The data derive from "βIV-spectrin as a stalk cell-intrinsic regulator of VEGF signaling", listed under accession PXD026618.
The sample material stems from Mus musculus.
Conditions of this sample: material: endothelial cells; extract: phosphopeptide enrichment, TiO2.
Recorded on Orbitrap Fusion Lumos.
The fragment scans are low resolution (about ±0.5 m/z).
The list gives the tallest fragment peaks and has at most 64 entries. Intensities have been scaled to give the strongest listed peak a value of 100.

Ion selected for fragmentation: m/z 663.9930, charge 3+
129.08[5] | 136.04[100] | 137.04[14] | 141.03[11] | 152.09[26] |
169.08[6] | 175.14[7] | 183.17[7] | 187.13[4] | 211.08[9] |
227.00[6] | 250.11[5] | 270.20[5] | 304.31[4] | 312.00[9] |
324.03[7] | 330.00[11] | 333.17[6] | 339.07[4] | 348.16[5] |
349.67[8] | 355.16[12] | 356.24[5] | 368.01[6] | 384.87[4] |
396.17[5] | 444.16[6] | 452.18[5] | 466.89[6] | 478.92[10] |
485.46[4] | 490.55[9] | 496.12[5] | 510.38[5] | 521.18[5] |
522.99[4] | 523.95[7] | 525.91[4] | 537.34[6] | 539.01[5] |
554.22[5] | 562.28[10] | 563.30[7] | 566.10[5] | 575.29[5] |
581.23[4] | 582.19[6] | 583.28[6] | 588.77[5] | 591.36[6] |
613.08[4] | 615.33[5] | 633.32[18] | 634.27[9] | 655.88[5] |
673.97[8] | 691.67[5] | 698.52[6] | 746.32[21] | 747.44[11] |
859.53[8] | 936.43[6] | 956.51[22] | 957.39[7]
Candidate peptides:
1. SVT(ph)IQAPAGEPLLANDSAR (70%)
2. S(ph)VTIQAPAGEPLLANDSAR (30%)
Positional isomers that this scan does not fully resolve.
Organism: Mus musculus
Fragment assignments under the best match:
y1: 175.14
y3: 333.17
y5: 562.28
y6: 633.32
y7: 746.32
y8: 859.53
y9: 956.51
y9++: 478.92
y13++: 655.88
b2: 187.13
y6-H2O: 615.33
b2-H2O: 169.08
b3-H3PO4: 270.20
b3-H3PO4++: 136.04
b5-H2O: 591.36
b10-H3PO4: 936.43
y6 13C: 634.27
y7 13C: 747.44
y9 13C: 957.39